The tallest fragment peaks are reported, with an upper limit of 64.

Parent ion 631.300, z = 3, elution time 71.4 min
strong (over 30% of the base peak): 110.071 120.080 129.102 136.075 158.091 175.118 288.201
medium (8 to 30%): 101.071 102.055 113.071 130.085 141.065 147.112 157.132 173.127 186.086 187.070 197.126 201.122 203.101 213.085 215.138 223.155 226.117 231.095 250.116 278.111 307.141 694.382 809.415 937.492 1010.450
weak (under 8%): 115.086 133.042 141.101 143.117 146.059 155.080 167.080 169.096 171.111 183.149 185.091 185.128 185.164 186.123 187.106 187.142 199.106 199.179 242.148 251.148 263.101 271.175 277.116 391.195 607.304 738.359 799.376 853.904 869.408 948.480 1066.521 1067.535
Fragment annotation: y1+ +R = 175.12, y2+ +I = 288.20, y5+ +KYD = 694.38, y6+ +D = 809.42, y7+ +K = 937.49, y9++ +FE = 607.30, y11++ +FD = 738.36, b2+ +NA = 186.09, y2-NH3+ = 271.18, a2+ = 158.09, imm E = 102.06, imm F = 120.08, imm Y = 136.08
Possible sequences:
1. NATEFDFEKDKYDIR via the M+1 peak (confidence 90%)
Matched intensity: 41%
Backbone bonds with an ion: 8 of 14
Protein match: MORC family CW-type zinc finger protein 3 (MORC3, Q14149)
Location: 206-220
Protein's organism: Homo sapiens
Observed mass: 1890.878 Da (M+1 peak)

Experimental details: The sample was taken from Homo sapiens. The sample: strain: HUVEC (primary human umbilical vein endothelial cells); material: endothelial cells; treatment: interleukin 1-beta; extract: nuclear protein fraction; method: label-free DDA, Q Exactive. Proteolysis: trypsin. Ion dissociation was performed by HCD.